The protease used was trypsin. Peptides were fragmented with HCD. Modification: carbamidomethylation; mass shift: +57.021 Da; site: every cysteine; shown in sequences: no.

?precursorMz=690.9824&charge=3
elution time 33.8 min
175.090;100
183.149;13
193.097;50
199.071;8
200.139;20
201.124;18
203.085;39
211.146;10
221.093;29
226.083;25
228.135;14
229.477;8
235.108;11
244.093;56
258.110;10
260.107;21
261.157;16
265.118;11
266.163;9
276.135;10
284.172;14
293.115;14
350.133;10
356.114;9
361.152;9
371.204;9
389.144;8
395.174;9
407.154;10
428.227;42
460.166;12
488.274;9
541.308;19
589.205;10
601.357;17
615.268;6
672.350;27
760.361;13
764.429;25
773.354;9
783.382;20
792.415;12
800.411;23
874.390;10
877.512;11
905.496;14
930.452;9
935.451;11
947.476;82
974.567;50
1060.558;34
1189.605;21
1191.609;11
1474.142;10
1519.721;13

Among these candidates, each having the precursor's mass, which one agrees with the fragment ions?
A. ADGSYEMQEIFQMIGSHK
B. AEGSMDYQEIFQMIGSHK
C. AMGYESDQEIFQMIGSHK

C fits best.

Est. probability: 99%
Peaks accounted for: y2 = 284.17, y3 = 371.20, y4 = 428.23, y5 = 541.31, y6 = 672.35, y7 = 800.41, y8 = 947.48, y9 = 1060.56, y10 = 1189.61, y13 = 1519.72, y13²⁺ = 760.36, b2 = 203.09, b3 = 260.11, y2-H2O = 266.16, y7-NH3 = 783.38, y8-NH3 = 930.45, a2 = 175.09, internal-GY-CO = 193.10, internal-GY = 221.09, internal-QE = 258.11, internal-YE-CO = 265.12, internal-FQ = 276.14, internal-YE = 293.12, internal-GYE = 350.13, internal-ESDQ = 460.17
Further peaks fit a co-eluting peptide: ENYPIYNILNK/2 at m/z 690.86, with b2 = 244.09, y2 = 261.16, b3 = 407.15, y6 = 764.43, y7 = 877.51, y8 = 974.57